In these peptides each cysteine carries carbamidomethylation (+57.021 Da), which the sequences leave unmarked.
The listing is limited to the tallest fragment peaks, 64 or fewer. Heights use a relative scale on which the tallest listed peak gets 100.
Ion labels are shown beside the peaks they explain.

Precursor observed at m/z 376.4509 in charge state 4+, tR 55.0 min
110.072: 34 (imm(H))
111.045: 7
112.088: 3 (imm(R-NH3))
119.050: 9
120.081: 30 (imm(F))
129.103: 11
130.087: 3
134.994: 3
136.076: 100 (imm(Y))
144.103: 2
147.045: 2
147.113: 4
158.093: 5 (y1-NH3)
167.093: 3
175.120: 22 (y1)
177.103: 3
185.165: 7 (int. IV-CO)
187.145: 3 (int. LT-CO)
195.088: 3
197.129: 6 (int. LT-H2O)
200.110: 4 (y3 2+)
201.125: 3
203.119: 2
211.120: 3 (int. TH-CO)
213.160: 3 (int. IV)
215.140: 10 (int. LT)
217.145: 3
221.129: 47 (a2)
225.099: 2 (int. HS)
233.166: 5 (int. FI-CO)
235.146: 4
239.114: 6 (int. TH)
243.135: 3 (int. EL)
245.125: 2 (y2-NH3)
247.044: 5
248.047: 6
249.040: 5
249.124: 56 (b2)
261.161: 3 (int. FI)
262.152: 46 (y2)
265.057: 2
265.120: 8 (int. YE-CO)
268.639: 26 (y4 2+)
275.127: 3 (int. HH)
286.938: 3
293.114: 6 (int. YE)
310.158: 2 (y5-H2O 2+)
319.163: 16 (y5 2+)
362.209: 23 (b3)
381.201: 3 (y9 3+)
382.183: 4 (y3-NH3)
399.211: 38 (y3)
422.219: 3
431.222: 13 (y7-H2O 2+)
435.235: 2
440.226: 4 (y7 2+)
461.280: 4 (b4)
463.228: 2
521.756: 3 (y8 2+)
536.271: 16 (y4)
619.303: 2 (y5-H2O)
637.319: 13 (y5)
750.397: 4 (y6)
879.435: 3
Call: TFIVYELTHHSR - 99%
Calculated monoisotopic mass: 1501.7678 Da; Precursor error: +4.5 ppm; Explained intensity: 86%; Bonds covered: 10 of 11; Organism: Kuenenia stuttgartiensis; Residues whose order the peaks leave open: T1-F2

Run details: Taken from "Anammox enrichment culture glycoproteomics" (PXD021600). Organisms in this study: Candidatus Kuenenia stuttgartensis and Candidatus Brocadia sapporoensis. The sample: material: enrichment culture biomass. Protein digestion was performed with trypsin. The mass spectrometer used was Q Exactive, with HCD as the fragmentation method.